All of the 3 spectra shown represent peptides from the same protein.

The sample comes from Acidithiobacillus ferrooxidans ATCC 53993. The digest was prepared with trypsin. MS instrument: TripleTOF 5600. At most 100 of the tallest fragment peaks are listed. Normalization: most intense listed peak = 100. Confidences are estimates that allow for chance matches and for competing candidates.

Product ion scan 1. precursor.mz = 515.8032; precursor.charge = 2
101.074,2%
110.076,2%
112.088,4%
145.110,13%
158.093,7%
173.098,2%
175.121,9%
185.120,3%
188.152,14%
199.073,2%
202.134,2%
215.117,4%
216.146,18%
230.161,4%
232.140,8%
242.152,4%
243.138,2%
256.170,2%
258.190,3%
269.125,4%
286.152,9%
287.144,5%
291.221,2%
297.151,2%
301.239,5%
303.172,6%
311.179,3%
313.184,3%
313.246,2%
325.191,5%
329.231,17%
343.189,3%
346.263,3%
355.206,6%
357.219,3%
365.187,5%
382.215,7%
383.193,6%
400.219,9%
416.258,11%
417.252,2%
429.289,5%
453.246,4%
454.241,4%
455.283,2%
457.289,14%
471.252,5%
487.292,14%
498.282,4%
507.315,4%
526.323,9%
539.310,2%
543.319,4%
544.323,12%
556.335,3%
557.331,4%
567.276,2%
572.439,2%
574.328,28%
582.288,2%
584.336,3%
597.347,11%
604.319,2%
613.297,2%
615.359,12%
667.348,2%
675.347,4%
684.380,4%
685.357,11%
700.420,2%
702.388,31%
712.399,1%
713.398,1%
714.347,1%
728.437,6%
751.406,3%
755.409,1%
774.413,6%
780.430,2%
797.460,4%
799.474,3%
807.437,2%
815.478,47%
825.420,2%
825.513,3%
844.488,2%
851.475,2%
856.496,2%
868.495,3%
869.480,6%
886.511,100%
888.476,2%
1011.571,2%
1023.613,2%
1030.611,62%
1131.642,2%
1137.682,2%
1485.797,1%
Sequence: [iTRAQ4plex]-ALQSAIAGR, 0.99
Annotation: 112.088 (Imm-R-NH3) | 145.110 (cleaved tag) | 158.093 (y1-NH3) | 175.121 (y1) | 188.152 (a1) | 215.117 (y2-NH3) | 216.146 (b1) | 232.140 (y2) | 286.152 (y3-NH3) | 301.239 (a2) | 303.172 (y3) | 313.184 (internal-AIAG) | 329.231 (b2) | 343.189 (y7-NH3++) | 400.219 (internal-LQSA) | 416.258 (y4) | 429.289 (a3) | 457.289 (b3) | 487.292 (y5) | 544.323 (b4) | 574.328 (y6) | 597.347 (b5-H2O) | 615.359 (b5) | 684.380 (y7-H2O) | 685.357 (y7-NH3) | 702.388 (y7) | 728.437 (b6) | 797.460 (y8-H2O) | 799.474 (b7) | 815.478 (y8) | 856.496 (b8) | 1030.611 (precursor)

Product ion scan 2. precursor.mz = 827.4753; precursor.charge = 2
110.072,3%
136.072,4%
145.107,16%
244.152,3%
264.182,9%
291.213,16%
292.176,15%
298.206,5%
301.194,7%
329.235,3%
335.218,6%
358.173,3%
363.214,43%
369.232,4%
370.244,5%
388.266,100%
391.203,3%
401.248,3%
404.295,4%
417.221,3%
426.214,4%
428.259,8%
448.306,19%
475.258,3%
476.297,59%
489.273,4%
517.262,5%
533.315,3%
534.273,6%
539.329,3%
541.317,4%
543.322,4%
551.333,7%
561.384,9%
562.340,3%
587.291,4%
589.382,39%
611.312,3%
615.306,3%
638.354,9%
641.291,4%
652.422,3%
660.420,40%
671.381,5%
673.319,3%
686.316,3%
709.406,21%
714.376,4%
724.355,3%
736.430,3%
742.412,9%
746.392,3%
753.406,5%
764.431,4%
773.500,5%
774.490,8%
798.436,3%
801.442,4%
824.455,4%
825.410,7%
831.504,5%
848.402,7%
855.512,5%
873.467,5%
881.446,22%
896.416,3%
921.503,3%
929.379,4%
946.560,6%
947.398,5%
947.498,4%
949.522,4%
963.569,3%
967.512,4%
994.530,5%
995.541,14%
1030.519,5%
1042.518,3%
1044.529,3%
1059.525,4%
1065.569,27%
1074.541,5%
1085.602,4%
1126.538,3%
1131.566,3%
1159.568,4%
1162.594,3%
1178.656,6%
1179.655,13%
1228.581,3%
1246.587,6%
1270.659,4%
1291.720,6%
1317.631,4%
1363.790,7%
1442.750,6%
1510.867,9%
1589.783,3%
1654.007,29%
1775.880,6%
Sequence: [iTRAQ4plex]-FAILALGDASYPK[iTRAQ4plex], 0.99
Annotation: 264.182 (a1) | 291.213 (y1) | 292.176 (b1) | 335.218 (a2) | 363.214 (b2) | 388.266 (y2) | 448.306 (a3) | 476.297 (b3) | 551.333 (y3) | 561.384 (a4) | 589.382 (b4) | 638.354 (y4) | 660.420 (b5) | 709.406 (y5) | 773.500 (b6) | 881.446 (y7) | 994.530 (y8) | 1065.569 (y9) | 1085.602 (b10-H2O) | 1178.656 (y10) | 1291.720 (y11)

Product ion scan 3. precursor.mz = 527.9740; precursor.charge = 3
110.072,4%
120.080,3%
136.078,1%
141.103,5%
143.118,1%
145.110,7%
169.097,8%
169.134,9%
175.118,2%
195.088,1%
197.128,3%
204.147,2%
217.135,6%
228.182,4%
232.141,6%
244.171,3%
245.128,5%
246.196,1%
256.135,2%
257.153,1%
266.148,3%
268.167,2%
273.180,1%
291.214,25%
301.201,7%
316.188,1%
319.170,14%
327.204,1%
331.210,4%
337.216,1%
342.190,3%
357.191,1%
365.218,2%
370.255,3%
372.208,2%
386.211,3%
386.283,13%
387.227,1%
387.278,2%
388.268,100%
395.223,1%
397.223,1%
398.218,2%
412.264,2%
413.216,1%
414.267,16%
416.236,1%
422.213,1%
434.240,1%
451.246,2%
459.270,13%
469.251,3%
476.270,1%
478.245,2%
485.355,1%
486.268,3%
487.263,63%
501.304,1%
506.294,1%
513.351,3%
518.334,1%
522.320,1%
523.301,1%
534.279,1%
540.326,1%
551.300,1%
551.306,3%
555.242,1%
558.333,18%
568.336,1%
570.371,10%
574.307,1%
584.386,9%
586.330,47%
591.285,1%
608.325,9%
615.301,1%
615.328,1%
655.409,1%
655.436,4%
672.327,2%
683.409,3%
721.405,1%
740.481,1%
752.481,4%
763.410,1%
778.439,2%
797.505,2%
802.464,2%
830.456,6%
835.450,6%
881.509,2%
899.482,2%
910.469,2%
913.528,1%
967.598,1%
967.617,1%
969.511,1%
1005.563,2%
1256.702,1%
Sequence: [iTRAQ4plex]-SSPAVPFPAPVPK[iTRAQ4plex], 0.99
Annotation: 120.080 (Imm-F) | 141.103 (internal-PA-CO) | 145.110 (cleaved tag) | 169.097 (internal-PA) | 169.134 (internal-VP-CO) | 197.128 (internal-VP) | 204.147 (a1) | 217.135 (internal-PF-CO) | 232.141 (b1) | 244.171 (y3++) | 245.128 (internal-PF) | 266.148 (internal-PAP) | 268.167 (internal-PAV) | 291.214 (y1) | 319.170 (b2) | 365.218 (internal-PAVP) | 370.255 (y2-H2O) | 388.268 (y2) | 398.218 (b3-H2O) | 413.216 (internal-PFPA) | 459.270 (a4) | 469.251 (b4-H2O) | 487.263 (b4) | 558.333 (a5) | 584.386 (y4) | 586.330 (b5) | 655.436 (y5) | 752.481 (y6) | 830.456 (b7)

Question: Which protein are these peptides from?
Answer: Sulfite reductase [NADPH] flavoprotein alpha-component (DN052_11835, A0A2W1K3P6).

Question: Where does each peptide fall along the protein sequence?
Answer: FAILALGDASYPK (142-154), SSPAVPFPAPVPK (204-216), ALQSAIAGR (328-336).

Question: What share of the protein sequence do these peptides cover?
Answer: Covered residues: 35/588 (6%).